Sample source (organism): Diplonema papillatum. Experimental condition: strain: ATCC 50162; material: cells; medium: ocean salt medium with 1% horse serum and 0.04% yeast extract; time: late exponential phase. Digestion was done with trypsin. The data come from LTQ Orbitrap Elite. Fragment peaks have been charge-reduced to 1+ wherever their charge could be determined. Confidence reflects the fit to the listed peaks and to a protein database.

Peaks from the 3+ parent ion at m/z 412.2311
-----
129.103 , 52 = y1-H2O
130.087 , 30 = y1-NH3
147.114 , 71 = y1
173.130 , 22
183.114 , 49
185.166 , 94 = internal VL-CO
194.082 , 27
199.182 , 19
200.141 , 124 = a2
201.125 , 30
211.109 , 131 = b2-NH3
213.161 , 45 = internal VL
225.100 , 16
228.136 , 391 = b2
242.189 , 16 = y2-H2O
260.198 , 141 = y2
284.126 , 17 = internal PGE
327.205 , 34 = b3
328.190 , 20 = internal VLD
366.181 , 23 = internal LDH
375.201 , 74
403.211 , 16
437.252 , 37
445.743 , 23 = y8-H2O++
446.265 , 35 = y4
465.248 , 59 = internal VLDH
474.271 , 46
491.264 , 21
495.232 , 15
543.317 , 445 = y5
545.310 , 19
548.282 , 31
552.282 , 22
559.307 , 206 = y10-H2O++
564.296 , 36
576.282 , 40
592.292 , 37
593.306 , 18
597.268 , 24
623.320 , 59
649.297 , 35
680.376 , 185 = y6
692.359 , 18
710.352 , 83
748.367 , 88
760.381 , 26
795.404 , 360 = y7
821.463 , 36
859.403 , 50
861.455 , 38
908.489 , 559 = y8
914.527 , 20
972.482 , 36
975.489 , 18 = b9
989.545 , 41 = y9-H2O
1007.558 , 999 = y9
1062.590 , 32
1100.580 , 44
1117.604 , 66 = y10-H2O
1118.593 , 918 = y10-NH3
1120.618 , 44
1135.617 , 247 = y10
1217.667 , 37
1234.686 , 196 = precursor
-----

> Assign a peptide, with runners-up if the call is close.
VQVLDHPGELK
Posterior probability: 0.99

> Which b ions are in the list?
b2, b3 and b9.

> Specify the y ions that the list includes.
y1, y2, y4, y5, y6, y7, y8, y9 and y10.

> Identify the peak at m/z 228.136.
The identity of the m/z 228.136 peak is b2: the first 2 residues (VQ), charge 1+.